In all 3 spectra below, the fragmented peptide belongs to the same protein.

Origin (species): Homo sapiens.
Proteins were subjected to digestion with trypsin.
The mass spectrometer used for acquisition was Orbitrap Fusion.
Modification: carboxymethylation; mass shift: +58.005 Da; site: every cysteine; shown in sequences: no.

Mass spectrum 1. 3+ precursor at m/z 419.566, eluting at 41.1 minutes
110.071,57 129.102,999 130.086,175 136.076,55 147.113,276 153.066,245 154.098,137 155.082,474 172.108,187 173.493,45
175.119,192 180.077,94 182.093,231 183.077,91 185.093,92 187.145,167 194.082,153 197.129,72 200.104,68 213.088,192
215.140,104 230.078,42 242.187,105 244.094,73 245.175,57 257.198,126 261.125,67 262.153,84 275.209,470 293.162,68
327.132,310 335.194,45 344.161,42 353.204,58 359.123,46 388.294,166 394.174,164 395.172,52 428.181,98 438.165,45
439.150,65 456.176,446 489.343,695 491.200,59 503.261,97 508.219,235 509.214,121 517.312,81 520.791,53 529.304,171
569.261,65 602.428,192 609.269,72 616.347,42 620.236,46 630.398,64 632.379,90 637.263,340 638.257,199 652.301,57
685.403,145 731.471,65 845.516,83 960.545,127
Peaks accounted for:
- 147.113: y1 +K
- 275.209: y2 +K
- 388.294: y3 +I
- 489.343: y4 +T
- 245.175: y4 2+
- 602.428: y5 +I
- 731.471: y6 +E
- 845.516: y7 +N
- 960.545: y8 +D
- 529.304: y9 2+ +P
- 353.204: y9 3+
- 200.104: b2 +QA
- 129.102: y1-H2O
- 130.086: y1-NH3
- 257.198: y2-H2O
- 520.791: y9-NH3 2+
- 182.093: b2-H2O
- 183.077: b2-NH3
- 394.174: b4-H2O
- 508.219: b5-H2O
- 637.263: b6-H2O
- 172.108: a2
- 327.132: PDN internal
- 359.123: DNE internal
- 456.176: PDNE internal
- 569.261: PDNEI internal
Match: QAPDNEITIKK
ID confidence: 0.99
Runners-up: none close

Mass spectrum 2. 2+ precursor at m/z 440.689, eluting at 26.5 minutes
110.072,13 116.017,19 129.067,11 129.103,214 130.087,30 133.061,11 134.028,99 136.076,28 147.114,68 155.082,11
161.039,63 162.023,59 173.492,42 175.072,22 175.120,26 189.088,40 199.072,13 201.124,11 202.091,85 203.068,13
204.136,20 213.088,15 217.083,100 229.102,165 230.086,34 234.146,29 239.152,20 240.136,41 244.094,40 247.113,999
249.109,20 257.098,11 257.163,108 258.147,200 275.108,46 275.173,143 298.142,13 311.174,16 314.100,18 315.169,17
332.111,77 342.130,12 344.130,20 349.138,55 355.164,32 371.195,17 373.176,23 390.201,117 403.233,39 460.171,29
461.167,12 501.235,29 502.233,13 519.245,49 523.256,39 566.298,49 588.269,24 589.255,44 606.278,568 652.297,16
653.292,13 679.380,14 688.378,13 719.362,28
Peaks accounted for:
- 147.114: y1 +K
- 275.173: y2 +Q
- 390.201: y3 +D
- 519.245: y4 +E
- 606.278: y5 +S
- 719.362: y6 +I
- 275.108: b2 +CI
- 129.103: y1-H2O
- 130.087: y1-NH3
- 257.163: y2-H2O
- 258.147: y2-NH3
- 373.176: y3-NH3
- 501.235: y4-H2O
- 588.269: y5-H2O
- 589.255: y5-NH3
- 257.098: b2-H2O
- 344.130: b3-H2O
- 134.028: a1
- 247.113: a2
- 189.088: SE-CO internal
- 199.072: SE-H2O internal
- 201.124: IS internal
- 217.083: SE internal
- 244.094: DQ internal
- 314.100: SED-H2O internal
- 332.111: SED internal
- 460.171: SEDQ internal
Match: CISEDQK
ID confidence: 0.99
Runners-up: none close

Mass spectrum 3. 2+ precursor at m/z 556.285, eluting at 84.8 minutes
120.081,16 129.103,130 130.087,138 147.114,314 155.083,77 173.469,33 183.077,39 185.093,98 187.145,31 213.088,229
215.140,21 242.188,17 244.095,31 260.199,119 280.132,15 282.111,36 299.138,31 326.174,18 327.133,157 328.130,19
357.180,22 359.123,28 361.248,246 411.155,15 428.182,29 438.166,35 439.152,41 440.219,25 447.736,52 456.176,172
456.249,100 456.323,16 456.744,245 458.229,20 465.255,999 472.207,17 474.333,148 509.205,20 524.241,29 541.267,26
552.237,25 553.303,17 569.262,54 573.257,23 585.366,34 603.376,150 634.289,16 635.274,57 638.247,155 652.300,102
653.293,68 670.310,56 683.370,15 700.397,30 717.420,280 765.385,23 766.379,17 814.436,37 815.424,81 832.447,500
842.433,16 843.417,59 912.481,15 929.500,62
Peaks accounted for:
- 147.114: y1 +K
- 260.199: y2 +I
- 361.248: y3 +T
- 474.333: y4 +I
- 603.376: y5 +E
- 717.420: y6 +N
- 832.447: y7 +D
- 929.500: y8 +P
- 465.255: y8 2+
- 183.077: b2 +[-17.0265]-QA
- 280.132: b3 +P
- 509.205: b5 +DN
- 638.247: b6 +E
- 129.103: y1-H2O
- 130.087: y1-NH3
- 242.188: y2-H2O
- 456.323: y4-H2O
- 585.366: y5-H2O
- 700.397: y6-NH3
- 814.436: y7-H2O
- 815.424: y7-NH3
- 912.481: y8-NH3
- 456.249: y8-H2O 2+
- 456.744: y8-NH3 2+
- 155.083: a2
- 185.093: PD-CO internal
- 187.145: IT-CO internal
- 213.088: PD internal
- 215.140: IT internal
- 244.095: NE internal
- 327.133: PDN internal
- 357.180: NEI internal
- 359.123: DNE internal
- 456.176: PDNE internal
- 458.229: NEIT internal
- 472.207: DNEI internal
- 569.262: PDNEI internal
- 670.310: PDNEIT internal
Match: [-17.0265]-QAPDNEITIK
ID confidence: 0.99
Runners-up: none close

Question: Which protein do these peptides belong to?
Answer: Cell growth-regulating nucleolar protein (LYAR, Q9NX58).

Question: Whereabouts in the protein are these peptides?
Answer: CISEDQK (51-57), QAPDNEITIK (321-330), QAPDNEITIKK (321-331).

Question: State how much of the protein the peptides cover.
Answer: 18 of 379 residues covered (5%).